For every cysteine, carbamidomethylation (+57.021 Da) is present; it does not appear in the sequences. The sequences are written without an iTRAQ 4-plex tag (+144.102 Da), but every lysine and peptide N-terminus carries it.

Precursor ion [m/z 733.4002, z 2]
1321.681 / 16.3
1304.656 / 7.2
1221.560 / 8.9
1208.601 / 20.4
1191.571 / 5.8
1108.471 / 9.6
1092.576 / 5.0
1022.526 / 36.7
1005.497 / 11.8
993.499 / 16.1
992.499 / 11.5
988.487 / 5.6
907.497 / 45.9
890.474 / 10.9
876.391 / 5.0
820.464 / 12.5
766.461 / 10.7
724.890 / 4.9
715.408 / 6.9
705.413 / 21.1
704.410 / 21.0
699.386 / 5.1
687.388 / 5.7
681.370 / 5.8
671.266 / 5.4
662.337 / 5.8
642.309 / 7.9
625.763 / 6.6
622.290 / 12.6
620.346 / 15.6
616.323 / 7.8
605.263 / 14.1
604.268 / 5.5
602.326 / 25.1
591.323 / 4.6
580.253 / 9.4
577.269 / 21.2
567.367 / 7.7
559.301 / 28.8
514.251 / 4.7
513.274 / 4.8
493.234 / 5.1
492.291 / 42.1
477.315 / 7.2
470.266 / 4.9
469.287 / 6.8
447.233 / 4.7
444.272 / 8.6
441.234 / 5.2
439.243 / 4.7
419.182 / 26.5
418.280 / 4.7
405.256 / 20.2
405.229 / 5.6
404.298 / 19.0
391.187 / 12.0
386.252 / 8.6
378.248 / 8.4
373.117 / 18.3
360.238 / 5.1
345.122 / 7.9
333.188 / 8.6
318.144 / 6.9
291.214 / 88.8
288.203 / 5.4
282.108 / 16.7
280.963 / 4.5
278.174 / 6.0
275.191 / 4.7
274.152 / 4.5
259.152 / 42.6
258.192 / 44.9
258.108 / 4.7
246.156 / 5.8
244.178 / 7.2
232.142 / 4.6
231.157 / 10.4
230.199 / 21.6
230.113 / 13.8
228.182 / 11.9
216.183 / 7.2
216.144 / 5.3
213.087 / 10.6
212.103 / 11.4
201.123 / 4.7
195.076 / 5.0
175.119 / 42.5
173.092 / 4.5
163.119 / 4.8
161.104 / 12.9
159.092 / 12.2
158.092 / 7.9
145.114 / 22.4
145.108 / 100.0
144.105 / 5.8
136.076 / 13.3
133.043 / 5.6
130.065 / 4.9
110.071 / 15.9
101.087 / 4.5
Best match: IWN(+0.98)SSLQSNK
Posterior probability: 0.99
Modifications: deamidation on N3; Calculated monoisotopic mass: 1464.7816 Da; Precursor error: +2.9 ppm; Bonds covered: 8 of 9; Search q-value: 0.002; Species: Mus musculus; Stretches of unproven order: S5-L6
Annotated peaks: 145.108 = whole tag, 159.092 = imm W, 230.199 = a1, 258.192 = b1, 291.214 = y1, 405.256 = y2, 444.272 = b2, 492.291 = y3, 559.301 = b3, 620.346 = y4, 724.890 = p-17(2+), 820.464 = y6, 890.474 = y7-17, 907.497 = y7, 1005.497 = y8-17, 1022.526 = y8, 1191.571 = y9-17, 1208.601 = y9

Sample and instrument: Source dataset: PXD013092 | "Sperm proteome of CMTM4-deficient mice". Sample: Mus musculus. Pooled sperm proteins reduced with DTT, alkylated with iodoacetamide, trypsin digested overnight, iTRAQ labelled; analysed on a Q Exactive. Conditions of this sample: material: sperm; itraq mix: Cmtm4 knockout and wild type. Digestion of the proteins employed trypsin. The experiment used Q Exactive as its mass spectrometer.